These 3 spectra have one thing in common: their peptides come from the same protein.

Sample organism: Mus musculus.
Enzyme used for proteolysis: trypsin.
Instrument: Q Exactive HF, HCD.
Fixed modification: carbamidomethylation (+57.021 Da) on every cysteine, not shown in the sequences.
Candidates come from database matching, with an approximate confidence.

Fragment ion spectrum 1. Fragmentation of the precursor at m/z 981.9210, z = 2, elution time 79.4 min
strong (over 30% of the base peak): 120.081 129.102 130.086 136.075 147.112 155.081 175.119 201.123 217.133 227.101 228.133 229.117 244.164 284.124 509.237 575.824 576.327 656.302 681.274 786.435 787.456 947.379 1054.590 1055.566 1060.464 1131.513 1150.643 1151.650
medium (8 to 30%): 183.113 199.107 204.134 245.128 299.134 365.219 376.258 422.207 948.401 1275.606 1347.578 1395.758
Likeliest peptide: LDINCSEAICMFSSMGK [99%]
Ion assignments:
ion	m/z
imm(F)	120.08
y1-18	129.10
y1-17	130.09
y1	147.11
a2	201.12
y2	204.13
b2	229.12
y4	422.21
y5	509.24
y6	656.30
y8	947.38
y9	1060.46
y10	1131.51
y12	1347.58

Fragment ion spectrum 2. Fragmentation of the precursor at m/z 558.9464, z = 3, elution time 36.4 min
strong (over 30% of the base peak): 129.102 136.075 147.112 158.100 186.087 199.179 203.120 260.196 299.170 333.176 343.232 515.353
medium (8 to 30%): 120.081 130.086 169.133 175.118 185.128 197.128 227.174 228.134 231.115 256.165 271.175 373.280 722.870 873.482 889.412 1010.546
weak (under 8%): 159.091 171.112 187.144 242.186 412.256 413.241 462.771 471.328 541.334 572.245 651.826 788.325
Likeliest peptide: MVAAYEHSEWKPVK [99%]
Ion assignments:
ion	m/z
y1-18	129.10
y1-17	130.09
imm(Y)	136.08
y1	147.11
imm(W)	159.09
a2	203.12
b2	231.12
y3	343.23
y4	471.33
y10^2	651.83
y12^2	722.87
y7	873.48
y8	1010.55

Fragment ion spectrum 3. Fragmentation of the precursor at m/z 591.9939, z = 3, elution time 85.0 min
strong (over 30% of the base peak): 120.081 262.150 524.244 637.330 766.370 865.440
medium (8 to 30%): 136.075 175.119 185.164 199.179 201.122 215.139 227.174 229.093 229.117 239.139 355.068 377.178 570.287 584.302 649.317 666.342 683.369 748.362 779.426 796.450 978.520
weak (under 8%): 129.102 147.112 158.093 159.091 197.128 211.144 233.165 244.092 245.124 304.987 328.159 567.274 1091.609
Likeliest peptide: ILENNVLLVELFDSR [99%]
Ion assignments:
ion	m/z
imm(F)	120.08
y1-17	158.09
y1	175.12
a2	199.18
int. VE-28	201.12
b2	227.17
int. NN	229.09
int. VE	229.12
int. EN	244.09
y2-17	245.12
y2	262.15
int. NNV	328.16
y3	377.18
y4	524.24
b5-17	567.27
b5	584.30
y5	637.33
b6-17	666.34
b6	683.37
y6-18	748.36
y6	766.37
b7-17	779.43
b7	796.45
y7	865.44
y8	978.52
y9	1091.61

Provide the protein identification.
RING finger protein 17 (Rnf17, Q99MV7).